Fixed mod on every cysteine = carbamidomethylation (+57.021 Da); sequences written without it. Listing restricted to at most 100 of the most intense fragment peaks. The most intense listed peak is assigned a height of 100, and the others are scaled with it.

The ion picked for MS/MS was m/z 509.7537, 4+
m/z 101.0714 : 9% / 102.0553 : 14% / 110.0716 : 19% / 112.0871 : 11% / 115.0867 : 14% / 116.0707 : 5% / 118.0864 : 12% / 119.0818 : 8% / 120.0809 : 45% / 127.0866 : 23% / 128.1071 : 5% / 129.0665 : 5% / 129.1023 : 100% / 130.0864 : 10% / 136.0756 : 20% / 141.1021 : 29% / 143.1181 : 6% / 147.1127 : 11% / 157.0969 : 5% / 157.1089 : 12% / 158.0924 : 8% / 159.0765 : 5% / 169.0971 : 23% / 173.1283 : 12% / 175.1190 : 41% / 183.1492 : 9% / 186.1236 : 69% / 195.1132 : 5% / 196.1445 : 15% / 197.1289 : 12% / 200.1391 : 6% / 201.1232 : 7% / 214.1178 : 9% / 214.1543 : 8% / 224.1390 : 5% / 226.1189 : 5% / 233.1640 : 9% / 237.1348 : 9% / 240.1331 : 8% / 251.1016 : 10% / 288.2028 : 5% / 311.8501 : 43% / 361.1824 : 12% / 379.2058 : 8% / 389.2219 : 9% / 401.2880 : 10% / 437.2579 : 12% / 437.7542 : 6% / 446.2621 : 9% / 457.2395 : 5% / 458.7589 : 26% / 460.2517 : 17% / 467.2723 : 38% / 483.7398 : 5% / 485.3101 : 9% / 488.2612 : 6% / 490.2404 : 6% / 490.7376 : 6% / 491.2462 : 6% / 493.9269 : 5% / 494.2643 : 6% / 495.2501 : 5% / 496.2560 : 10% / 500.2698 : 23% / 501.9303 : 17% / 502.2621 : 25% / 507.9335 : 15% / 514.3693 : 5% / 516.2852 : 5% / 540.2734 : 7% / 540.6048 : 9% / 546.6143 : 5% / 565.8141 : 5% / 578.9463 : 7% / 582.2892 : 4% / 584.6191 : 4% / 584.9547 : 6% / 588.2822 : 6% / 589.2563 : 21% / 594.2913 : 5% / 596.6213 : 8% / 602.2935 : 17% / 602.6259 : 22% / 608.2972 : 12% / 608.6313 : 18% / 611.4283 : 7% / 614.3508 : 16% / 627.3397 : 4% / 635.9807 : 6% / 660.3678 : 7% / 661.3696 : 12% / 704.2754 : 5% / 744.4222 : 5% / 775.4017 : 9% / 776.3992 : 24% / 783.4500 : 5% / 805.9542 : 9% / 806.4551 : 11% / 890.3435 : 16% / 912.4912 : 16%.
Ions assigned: imm(E) at 102.0553; imm(R-NH3) at 112.0871; imm(F) at 120.0809; y1-H2O at 157.1089; y1-NH3 at 158.0924; y1 at 175.1190; a2 at 186.1236; b2 at 214.1178; y7+++ at 311.8501; y3 at 379.2058; y7-NH3++ at 458.7589; y7++ at 467.2723; y4-H2O at 490.2404; y12+++ at 507.9335; y14+++ at 584.6191; y14+++ iso1 at 584.9547; b15+++ at 602.2935; b15+++ iso1 at 602.6259; y15+++ at 608.2972; y15+++ iso1 at 608.6313
Assignment: NVADDTRSEDLRREFGR
P(correct): 90%
Lower-ranked matches: nothing close
Share of listed intensity explained: 32%; Backbone bonds with an ion: 7 of 16; Taxon: Homo sapiens; Precursor neutral mass: 2034.986 Da

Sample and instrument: Taxonomy: Homo sapiens. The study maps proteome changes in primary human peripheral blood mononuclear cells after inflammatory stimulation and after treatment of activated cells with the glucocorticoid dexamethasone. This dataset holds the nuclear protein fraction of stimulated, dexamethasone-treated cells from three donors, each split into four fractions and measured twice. Experimental condition: material: peripheral blood mononuclear cells; treatment: inflammatory stimulation plus dexamethasone; extract: nuclear proteins; method: Q Exactive LC-MS/MS. Protease: trypsin. Dissociation method: HCD.